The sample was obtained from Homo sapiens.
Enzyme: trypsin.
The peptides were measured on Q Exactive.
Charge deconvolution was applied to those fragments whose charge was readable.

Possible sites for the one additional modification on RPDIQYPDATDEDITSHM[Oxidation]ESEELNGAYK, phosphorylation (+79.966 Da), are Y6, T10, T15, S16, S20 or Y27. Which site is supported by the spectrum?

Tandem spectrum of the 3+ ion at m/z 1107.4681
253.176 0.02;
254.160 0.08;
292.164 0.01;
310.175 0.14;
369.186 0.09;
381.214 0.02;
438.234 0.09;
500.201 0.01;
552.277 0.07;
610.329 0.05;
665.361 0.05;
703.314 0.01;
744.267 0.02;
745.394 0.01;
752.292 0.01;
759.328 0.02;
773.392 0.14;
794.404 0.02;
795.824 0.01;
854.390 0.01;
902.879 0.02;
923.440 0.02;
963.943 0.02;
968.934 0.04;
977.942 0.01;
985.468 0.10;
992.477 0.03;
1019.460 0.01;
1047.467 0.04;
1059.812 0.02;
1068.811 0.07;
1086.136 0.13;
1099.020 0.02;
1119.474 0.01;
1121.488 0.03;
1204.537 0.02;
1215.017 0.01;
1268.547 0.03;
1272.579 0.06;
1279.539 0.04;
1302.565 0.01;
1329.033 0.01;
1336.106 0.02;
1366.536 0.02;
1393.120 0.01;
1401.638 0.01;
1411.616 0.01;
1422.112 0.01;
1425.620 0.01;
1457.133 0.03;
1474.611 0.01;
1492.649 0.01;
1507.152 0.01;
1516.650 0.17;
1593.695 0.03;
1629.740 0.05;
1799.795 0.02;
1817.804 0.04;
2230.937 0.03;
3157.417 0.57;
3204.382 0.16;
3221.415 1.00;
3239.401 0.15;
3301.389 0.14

A fit to y11 at 1366.536, b16 at 1817.804 and b19 at 2230.937 is obtained with S20 and not with S16. y11 at 1366.536, b16 at 1817.804 and b19 at 2230.937: consistent with S20, not with T15. Localization to S20 is in line with y2 at 310.175, y4 at 438.234 and y5 at 552.277; localization to Y27 is not. S20 bears the modification, and the peptide is RPDIQYPDATDEDITSHM[Oxidation]ES[Phospho]EELNGAYK.

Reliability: secure
Marked peaks:
y2: 310.175
y3: 381.214
y4: 438.234
y5: 552.277
y6: 665.361
y7: 794.404
y8: 923.440
y11: 1366.536
y12²⁺: 752.292
y15²⁺: 902.879
b2: 254.160
b3: 369.186
b5: 610.329
b6: 773.392
b8: 985.468
b11: 1272.579
b12: 1401.638
b13: 1516.650
b14: 1629.740
b16: 1817.804
b17²⁺: 977.942
b19: 2230.937
y2-H2O: 292.164
y9-H3PO4: 992.477
y11-H3PO4: 1268.547
y12-H3PO4²⁺: 703.314
y13-H3PO4: 1492.649
y14-H3PO4: 1593.695
y20-H3PO4²⁺: 1119.474
b16-H2O: 1799.795
b17-H2O²⁺: 968.934
b21-H3PO4²⁺: 1215.017
b22-H3PO4²⁺: 1279.539
b26-H3PO4²⁺: 1457.133
a6: 745.394
parent-CH4SO³⁺: 1086.136
int PDATD: 500.201